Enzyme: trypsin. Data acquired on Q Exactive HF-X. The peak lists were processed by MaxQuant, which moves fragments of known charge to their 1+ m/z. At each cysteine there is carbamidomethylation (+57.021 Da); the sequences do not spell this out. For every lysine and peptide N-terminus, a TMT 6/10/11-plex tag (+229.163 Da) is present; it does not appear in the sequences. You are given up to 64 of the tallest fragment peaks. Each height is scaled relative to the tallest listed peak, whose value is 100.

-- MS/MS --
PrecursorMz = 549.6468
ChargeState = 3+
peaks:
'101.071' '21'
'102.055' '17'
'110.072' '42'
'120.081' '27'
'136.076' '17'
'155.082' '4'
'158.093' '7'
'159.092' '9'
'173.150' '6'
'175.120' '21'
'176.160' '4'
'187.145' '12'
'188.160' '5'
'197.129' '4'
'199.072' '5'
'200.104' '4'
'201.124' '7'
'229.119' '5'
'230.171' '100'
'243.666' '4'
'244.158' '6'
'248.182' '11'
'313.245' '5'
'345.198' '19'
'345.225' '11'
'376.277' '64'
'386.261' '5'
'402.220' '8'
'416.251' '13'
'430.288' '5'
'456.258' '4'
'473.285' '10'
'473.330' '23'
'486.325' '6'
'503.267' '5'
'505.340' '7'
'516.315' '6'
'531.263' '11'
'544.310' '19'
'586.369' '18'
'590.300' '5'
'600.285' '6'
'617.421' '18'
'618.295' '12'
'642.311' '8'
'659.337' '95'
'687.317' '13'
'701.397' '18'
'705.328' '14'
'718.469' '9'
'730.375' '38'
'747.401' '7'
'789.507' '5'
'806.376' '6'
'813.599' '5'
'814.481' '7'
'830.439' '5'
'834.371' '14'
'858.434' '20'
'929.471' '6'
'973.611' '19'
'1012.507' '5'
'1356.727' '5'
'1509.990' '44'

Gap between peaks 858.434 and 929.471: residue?
Here the gap is 71.037, a match for alanine (A) with its residue mass of 71.037.

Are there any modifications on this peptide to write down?
The answer is no.

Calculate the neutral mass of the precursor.
1645.919 Da, found by subtracting 1.00728 from the m/z and multiplying the difference by 3.

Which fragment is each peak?
m/z 230.171: tag ion
m/z 659.337: b3
m/z 376.277: y1
m/z 730.375: b4
m/z 101.071: imm Q
m/z 858.434: b5
m/z 544.310: b2
m/z 617.421: y3
m/z 416.251: b1
m/z 718.469: y4
m/z 159.092: imm W
m/z 642.311: b3-NH3
m/z 516.315: a2
m/z 929.471: b6
m/z 486.325: y2-H2O
m/z 244.158: y2-NH3 2+
m/z 1012.507: b7-H2O
m/z 830.439: a5
m/z 789.507: y5

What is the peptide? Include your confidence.
1) WQDAQATLQK (prob. 99%)

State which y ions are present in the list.
y1, y3, y4 and y5.

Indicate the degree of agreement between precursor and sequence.
Referenced to the computed m/z of 549.6471, the error is -0.5 ppm.

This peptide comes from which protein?
Sorting nexin-1 (SNX1, Q13596), residues 420 to 429.

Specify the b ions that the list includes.
b1, b2, b3, b4, b5 and b6.